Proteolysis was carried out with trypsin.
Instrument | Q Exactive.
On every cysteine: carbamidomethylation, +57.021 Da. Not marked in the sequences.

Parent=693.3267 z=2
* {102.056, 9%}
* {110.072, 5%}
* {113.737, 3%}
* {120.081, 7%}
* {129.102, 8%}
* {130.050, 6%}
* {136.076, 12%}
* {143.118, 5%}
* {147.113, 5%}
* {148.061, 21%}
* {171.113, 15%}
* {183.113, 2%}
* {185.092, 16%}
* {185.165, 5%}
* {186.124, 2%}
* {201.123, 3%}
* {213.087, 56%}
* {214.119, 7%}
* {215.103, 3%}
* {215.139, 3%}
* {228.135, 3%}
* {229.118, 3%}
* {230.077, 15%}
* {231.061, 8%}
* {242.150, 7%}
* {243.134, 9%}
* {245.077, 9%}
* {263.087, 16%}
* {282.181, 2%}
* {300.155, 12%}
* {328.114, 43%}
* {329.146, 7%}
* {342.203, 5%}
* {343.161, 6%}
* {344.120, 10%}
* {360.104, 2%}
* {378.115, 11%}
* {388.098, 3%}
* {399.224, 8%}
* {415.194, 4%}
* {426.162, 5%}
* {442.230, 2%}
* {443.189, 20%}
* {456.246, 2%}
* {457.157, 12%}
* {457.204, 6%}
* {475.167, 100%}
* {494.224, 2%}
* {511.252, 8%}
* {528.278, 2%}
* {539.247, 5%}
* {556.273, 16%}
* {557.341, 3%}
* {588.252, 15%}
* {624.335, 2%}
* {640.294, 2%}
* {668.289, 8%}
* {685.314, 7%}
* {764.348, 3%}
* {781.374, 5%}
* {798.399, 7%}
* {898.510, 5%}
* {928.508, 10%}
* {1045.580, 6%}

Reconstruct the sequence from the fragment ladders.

The precursor's neutral mass is 1384.639 Da, given m/z 693.3267 and charge 2+.

From a start of water plus a proton (19.018), the y ions read from the C-terminal end:
y1 148.061: +129.043 = E
y2 263.087: +115.026 = D
y3 378.115: +115.028 = D
y4 475.167: +97.052 = P
y5 588.252: +113.085 = L/I
Last y -> MH+ (whole peptide): 797.39 = a gap of unknown composition

b series read N-terminus first; origin at a proton (1.007):
b2 228.135: +227.128 = maybe A + R, or L/I + N, or Q + V; order not shown
b3 343.161: +115.026 = D
b4 457.204: +114.043 = N
b5 556.273: +99.069 = V
b7 798.399: +242.126 = maybe E + L/I, or K + N; order not shown

Together the steps give [227.128 Da]DNV[242.126 Da]LPDDE, with each open stretch written as its mass. L is written for L/I.

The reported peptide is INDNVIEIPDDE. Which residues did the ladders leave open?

IN weighs 227.127, for the gap of 227.128.
IE weighs 242.127, for the gap of 242.126.
The peptide's calculated mass is 1384.636 Da.

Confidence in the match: 0.98
Identified fragments: {"148.061": "y1", "263.087": "y2", "378.115": "y3", "475.167": "y4", "588.252": "y5", "228.135": "b2", "343.161": "b3", "457.204": "b4", "556.273": "b5", "798.399": "b7", "130.050": "y1-H2O", "245.077": "y2-H2O", "360.104": "y3-H2O", "457.157": "y4-H2O", "539.247": "b5-NH3", "781.374": "b7-NH3", "528.278": "a5", "328.114": "internal PDD", "329.146": "internal DNV", "342.203": "internal VIE", "344.120": "internal NDN", "442.230": "internal DNVI", "443.189": "internal NDNV", "456.246": "internal NVIE", "102.056": "imm(E)"}